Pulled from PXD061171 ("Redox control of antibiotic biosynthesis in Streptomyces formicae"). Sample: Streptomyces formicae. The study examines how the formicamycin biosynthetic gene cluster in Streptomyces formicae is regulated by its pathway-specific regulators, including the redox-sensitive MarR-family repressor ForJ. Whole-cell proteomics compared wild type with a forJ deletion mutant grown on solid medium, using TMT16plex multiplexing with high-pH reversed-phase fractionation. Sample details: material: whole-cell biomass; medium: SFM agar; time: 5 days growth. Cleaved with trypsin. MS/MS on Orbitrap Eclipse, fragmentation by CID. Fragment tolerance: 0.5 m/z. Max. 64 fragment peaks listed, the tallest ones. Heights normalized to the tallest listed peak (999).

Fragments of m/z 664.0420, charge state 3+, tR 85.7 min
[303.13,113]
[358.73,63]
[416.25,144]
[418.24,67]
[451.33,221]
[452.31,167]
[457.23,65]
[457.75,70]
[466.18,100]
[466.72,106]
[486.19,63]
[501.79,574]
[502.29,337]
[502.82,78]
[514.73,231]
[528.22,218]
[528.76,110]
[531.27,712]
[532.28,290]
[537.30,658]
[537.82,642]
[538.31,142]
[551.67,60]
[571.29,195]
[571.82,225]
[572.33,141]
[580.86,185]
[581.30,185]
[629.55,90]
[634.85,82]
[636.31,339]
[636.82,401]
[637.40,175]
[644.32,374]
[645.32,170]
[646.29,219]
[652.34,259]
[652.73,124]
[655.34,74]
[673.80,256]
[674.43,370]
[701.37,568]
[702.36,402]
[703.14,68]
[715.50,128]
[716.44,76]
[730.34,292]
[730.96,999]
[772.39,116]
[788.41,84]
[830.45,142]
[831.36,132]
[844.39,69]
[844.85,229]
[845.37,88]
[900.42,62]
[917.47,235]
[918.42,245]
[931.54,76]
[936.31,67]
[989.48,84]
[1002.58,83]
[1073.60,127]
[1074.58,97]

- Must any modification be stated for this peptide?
  Yes, the following: a TMTpro tag on the N-terminus.

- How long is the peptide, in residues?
  The peptide is 16 residues long.

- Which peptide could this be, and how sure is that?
  [TMTpro]-ILLATDAASEGIDLQR
How sure: 99%

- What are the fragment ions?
  303.13 (y2); 416.25 (y3); 418.24 (b1); 501.79 (b7++); 531.27 (y4); 532.28 (y4 M+1); 537.30 (b8++); 571.82 (b9-H2O++); 580.86 (b9++); 636.31 (b10-H2O++); 644.32 (y5); 673.80 (y13++ or b11++); 701.37 (y6); 715.50 (b4); 716.44 (b4 M+1); 730.34 (y14++ or b12++); 830.45 (y7); 844.39 (b14++); 900.42 (y8-NH3); 917.47 (y8); 931.54 (b6); 1002.58 (b7); 1073.60 (b8); 1074.58 (b8 M+1)